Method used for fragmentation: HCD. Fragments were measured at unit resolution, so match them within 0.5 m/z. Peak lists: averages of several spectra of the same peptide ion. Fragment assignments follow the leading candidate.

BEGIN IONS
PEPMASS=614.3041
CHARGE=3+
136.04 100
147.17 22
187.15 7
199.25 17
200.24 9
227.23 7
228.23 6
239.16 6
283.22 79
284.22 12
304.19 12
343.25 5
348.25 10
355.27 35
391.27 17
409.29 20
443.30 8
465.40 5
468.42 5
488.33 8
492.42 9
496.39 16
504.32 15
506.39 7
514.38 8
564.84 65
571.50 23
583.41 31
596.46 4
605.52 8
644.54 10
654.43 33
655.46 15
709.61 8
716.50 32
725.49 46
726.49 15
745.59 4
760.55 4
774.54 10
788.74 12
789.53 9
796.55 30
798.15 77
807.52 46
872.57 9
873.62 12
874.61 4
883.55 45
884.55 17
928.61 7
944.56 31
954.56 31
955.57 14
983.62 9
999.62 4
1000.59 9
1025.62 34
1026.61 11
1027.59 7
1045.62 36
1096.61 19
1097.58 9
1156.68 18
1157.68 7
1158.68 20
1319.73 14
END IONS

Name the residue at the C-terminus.
Arginine [R].

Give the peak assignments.
- 136.04: imm Y
- 283.22: a_2
- 391.27: y_3-H2O
- 409.29: y_3
- 496.39: y_4
- 504.32: y_11-H2O^2
- 514.38: b_10-H2O^2
- 583.41: y_5
- 596.46: y_13-H2O^2
- 605.52: y_13^2
- 654.43: y_6
- 655.46: y_6 13C
- 725.49: y_7
- 726.49: y_7 13C
- 745.59: b_6
- 796.55: y_8
- 883.55: y_9
- 884.55: y_9 13C
- 954.56: y_10
- 955.57: y_10 13C
- 1025.62: y_11
- 1026.61: y_11 13C
- 1045.62: b_10
- 1096.61: y_12
- 1097.58: y_12 13C

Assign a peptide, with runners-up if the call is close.
YFFSSLAAASAAASSPHR
Est. probability: 0.99
Next best: none in contention

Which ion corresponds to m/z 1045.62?
For m/z 1045.62, the assignment is b_10: the first 10 residues (YFFSSLAAAS), charge 1+.

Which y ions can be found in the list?
y3, y4, y5, y6, y7, y8, y9, y10, y11, y12 and y13.